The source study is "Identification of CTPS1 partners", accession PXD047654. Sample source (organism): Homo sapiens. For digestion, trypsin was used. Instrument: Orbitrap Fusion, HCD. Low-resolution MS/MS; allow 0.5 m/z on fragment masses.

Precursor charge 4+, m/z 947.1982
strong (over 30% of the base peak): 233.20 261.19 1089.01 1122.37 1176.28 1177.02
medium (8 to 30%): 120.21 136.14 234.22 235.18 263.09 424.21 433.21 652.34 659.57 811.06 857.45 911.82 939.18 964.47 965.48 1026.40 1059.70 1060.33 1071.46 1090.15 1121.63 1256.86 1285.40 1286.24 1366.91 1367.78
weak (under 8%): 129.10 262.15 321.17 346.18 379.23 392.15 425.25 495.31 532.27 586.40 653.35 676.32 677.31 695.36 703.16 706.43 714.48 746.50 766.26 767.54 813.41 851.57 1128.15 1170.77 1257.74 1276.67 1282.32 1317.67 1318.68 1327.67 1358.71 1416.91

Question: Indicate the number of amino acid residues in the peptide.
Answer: 34 residues long.

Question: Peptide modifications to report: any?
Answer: The answer is no.

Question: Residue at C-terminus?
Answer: Lysine, K.

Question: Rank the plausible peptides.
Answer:
* FIYVSTDEVYGGSLDKEFDESSPKQPTNPYASSK, secure

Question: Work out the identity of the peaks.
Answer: 321.17 [y3], 392.15 [y4], 652.34 [y6], 964.47 [y9], 1317.67 [y12], 659.57 [y12(2+)], 811.06 [y15(2+)], 1128.15 [y20(2+)], 1256.86 [y23(2+)], 1285.40 [y24(2+)], 857.45 [y24(3+)], 1366.91 [y25(2+)], 911.82 [y25(3+)], 1059.70 [y29(3+)], 1121.63 [y31(3+)], 1176.28 [y32(3+)], 261.19 [b2], 424.21 [b3], 129.10 [y1-H2O], 233.20 [a2], 495.31 [a4], 136.14 [imm(Y)], 425.25 [b3 iso1], 653.35 [y6 iso1], 965.48 [y9 iso1], 1318.68 [y12 iso1]

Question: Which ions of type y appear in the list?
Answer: y3, y4, y6, y9, y12, y15, y20, y23, y24, y25, y29, y31 and y32.

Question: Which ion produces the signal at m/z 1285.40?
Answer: The ion y24(2+) gives the peak at m/z 1285.40; it corresponds to the last 24 residues (GGSLDKEFDESSPKQPTNPYASSK), charge 2+.

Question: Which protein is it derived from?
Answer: dTDP-D-glucose 4,6-dehydratase (TGDS, O95455), residues 137 to 170.